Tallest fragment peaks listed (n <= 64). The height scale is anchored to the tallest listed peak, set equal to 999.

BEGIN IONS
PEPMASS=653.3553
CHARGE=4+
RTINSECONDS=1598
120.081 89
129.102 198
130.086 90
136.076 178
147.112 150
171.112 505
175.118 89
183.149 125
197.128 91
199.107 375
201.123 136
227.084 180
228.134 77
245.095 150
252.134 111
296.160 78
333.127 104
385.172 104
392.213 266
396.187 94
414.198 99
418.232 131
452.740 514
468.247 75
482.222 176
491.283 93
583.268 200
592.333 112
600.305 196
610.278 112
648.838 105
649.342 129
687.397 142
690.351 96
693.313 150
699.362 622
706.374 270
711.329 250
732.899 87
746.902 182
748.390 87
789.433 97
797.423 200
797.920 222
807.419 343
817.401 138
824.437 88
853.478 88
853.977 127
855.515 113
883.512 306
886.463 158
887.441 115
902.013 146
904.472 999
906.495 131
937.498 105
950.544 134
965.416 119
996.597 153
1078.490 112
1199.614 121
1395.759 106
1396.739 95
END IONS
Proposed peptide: TPPTADQPPPRPAAPVLPTNTVSSAK
How sure: very strong
Mods: none | Molecular formula: C115H188N32O37 | Theoretical neutral mass: 2609.3813 Da | Error: +4.1 ppm | Share of listed intensity explained: 64% | Bonds covered: 16 of 25 | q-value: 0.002 | From protein: Myocardin-related transcription factor B (MRTFB, Q9ULH7) | Position in protein: 234-259 | Precursor neutral mass: 2609.392 Da
Identified fragments: 129.102 -> y1-H2O; 130.086 -> y1-NH3; 147.112 -> y1; 171.112 -> a2; 197.128 -> internal-PV; 199.107 -> b2; 201.123 -> y2-NH3; 296.160 -> b3; 385.172 -> internal-PTAD; 392.213 -> y4; 414.198 -> internal-PTNT; 452.740 -> y9++; 468.247 -> b5; 482.222 -> internal-PPTAD; 491.283 -> y5; 583.268 -> b6; 592.333 -> y6; 610.278 -> internal-PPTADQ; 690.351 -> b14-H2O++; 693.313 -> b7-H2O; 699.362 -> b14++; 706.374 -> y7; 711.329 -> b7; 797.423 -> b16++; 797.920 -> b16++ iso1; 807.419 -> y8; 853.478 -> y17++; 853.977 -> y17++ iso1; 886.463 -> y9-H2O; 902.013 -> y18++; 904.472 -> y9; 950.544 -> y19++

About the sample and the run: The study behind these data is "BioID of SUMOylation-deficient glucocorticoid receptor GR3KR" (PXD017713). Sample species: Homo sapiens. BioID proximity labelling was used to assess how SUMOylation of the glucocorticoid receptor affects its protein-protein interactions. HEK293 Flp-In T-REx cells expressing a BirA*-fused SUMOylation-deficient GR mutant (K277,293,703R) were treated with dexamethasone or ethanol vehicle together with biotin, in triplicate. Recorded for this sample: strain: Flp-In 293 T-REx; material: cells; genotype: BirA*-GR3KR SUMOylation-deficient glucocorticoid receptor (K277,293,703R), tetracycline-inducible; treatment: vehicle (ethanol); time: 6 h; extract: Strep-Tactin biotin pull-down. The proteins were cleaved with trypsin. Instrument: LTQ Orbitrap Elite; fragmentation: HCD.